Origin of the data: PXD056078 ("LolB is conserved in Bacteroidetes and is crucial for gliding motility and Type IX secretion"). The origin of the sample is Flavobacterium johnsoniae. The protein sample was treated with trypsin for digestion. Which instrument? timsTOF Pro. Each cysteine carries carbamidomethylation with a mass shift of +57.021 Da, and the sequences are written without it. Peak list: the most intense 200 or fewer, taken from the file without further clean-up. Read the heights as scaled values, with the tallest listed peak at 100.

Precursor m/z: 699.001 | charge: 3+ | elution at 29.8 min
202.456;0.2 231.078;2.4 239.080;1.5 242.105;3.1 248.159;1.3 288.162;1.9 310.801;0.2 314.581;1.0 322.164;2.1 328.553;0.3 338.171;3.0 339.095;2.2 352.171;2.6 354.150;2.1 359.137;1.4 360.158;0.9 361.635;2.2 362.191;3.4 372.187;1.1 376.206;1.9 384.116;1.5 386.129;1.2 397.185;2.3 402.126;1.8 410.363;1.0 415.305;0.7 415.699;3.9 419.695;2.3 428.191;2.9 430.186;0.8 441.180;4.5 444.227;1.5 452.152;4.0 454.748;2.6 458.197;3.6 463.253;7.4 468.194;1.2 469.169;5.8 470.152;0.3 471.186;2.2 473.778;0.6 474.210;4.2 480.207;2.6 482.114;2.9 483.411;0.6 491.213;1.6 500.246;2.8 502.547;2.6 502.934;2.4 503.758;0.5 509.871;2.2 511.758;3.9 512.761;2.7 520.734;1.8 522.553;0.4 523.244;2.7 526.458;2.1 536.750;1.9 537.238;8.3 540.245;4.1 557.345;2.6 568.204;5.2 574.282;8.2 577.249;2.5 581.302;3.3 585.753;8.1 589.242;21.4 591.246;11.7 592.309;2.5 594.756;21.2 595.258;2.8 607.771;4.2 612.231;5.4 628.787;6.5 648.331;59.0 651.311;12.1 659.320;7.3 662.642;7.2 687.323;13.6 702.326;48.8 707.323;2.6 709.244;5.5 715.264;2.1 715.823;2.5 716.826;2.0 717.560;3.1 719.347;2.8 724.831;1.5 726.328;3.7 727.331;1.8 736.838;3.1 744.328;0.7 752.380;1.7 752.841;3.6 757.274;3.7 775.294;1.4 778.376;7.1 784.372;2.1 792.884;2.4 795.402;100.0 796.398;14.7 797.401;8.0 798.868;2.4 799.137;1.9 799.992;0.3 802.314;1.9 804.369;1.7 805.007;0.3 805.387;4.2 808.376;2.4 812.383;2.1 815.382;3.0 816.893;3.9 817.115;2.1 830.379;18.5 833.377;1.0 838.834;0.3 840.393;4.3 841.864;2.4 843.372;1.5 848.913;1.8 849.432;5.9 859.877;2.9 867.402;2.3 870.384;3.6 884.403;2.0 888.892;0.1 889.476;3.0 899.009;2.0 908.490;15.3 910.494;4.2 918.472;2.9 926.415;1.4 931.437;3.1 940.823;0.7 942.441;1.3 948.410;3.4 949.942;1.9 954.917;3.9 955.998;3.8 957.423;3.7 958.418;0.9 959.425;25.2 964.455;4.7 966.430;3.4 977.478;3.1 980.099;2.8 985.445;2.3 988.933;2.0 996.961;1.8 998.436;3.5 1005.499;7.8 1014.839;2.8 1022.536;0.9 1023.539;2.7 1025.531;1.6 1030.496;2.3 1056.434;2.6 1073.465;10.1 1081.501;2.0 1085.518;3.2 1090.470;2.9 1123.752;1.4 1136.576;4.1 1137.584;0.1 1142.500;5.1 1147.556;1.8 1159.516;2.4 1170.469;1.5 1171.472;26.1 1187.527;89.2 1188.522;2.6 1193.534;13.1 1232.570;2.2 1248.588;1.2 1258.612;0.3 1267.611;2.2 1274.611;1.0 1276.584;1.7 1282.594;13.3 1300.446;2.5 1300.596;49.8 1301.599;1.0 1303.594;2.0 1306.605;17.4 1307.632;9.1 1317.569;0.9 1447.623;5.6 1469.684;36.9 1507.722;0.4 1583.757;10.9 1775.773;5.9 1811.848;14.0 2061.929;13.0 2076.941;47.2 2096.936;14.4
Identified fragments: y2 +TK (248.16), y4 +TN (463.25), y6 +GQ (648.33), y7 +F (795.40), y8 +L (908.49), y8++ (454.75), y9 +N (1022.54), y9++ (511.76), y10 +N (1136.58), b4 (474.21), b5 +D (589.24), b6 +I (702.33), b7 +Q (830.38), b7++ (415.70), b8 +E (959.43), b8++ (480.21), b9 +N (1073.47), b9++ (537.24), b10 +N (1187.53), b11 +L (1300.60), b13++ +FG (752.84), b15++ +QT (867.40), y5-NH3 (574.28), y7-NH3 (778.38), y9-NH3 (1005.50), y11-NH3 (1248.59), b7-H2O (812.38), b9-NH3 (1056.43), b10-NH3 (1170.47), b10-NH3++ (585.75), b11-H2O (1282.59), b12-NH3++ (715.82), b13-NH3++ (744.33), b14-NH3++ (808.38), b17-NH3++ (966.43), a8 (931.44), a10 (1159.52), y7 13C (796.40), y7 13C2 (797.40), y10 13C (1137.58), b10 13C (1188.52), b11 13C (1301.60)
Candidates, best first:
  RMGEDIQENNLFGQTNTK 99%
PTMs: none | Intensity explained: 49% | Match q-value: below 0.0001 | Protein: Multicopper oxidase, type 3 (Fjoh_3078, A5FFC4) | Species: Flavobacterium johnsoniae | Neutral mass: 2093.981 Da | Residues whose order the peaks leave open: R1-E4, T17-K18